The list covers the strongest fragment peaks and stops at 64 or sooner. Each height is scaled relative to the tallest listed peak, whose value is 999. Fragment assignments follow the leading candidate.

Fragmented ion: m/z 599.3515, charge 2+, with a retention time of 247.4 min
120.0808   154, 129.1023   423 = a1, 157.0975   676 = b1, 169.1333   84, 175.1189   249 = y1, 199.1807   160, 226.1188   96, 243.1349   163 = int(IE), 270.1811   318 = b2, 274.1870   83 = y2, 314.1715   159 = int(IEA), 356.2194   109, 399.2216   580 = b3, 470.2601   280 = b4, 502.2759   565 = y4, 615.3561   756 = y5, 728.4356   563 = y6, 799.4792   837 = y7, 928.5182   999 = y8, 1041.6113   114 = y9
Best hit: (+43.01)-LIEALLNNVR (confidence 0.90)
Modified residues: carbamylation on the N-terminus; Formula: C52H92N16O16; Theoretical neutral mass: 1196.6877 Da; Precursor mass error: +0.6 ppm; Bonds covered: 8 of 9; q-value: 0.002; Precursor neutral mass: 1196.688 Da

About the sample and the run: Protein cleavage by trypsin. The experiment used Q Exactive as its mass spectrometer.